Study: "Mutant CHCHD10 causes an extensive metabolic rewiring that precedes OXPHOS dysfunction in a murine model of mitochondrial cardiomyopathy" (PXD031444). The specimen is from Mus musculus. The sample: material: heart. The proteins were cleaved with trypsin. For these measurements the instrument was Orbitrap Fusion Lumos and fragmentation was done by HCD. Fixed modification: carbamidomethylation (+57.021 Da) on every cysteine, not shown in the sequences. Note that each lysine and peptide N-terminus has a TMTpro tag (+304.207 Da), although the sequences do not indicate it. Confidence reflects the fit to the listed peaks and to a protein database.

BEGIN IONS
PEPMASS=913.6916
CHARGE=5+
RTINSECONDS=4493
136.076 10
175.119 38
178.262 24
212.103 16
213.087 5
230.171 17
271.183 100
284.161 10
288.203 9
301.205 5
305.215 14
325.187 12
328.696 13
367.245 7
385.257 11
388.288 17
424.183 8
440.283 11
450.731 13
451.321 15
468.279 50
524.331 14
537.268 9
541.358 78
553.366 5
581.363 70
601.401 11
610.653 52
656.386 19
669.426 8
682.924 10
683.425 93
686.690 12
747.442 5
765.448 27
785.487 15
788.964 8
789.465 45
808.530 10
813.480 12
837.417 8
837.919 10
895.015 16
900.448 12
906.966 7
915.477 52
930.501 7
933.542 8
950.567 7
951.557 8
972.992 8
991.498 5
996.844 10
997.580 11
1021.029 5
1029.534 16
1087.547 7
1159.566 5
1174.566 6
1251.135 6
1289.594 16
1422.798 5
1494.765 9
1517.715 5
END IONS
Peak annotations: 175.119 = y1 | 541.358 = y4 | 271.183 = y4(2+) | 656.386 = y5 | 328.696 = y5(2+) | 900.448 = y7 | 450.731 = y7(2+) | 915.477 = y15(2+) | 610.653 = y15(3+) | 468.279 = b1 | 581.363 = b2 | 765.448 = b4 | 933.542 = b6 | 683.425 = b7(2+) | 789.465 = b9(2+) | 895.015 = b11(2+) | 951.557 = b12(2+) | 524.331 = y4-17 | 906.966 = y15-17(2+) | 747.442 = b4-18 | 440.283 = a1 | 553.366 = a2 | 212.103 = internal PN | 213.087 = internal PD | 325.187 = internal PNL | 367.245 = internal PLR | 424.183 = internal PDPN | 537.268 = internal PDPNL | 601.401 = internal PAK | 785.487 = internal PSPAK | 813.480 = internal PAKPD | 136.076 = imm(Y) | 305.215 = cleaved tag
Proposed peptides:
#1 YLPSPAKPDPNLYNTLDLNGGKGGPGDEDDPLRR	90%
Chemical formula: C183[13C]21H322N48[15N]6O63 | Error: +0.8 ppm | Matched intensity: 74% | Bond coverage: 13 of 33 | Protein match: Band 3 anion transport protein (Slc4a1, P04919) | Position in protein: 360-393 | Taxon: Mus musculus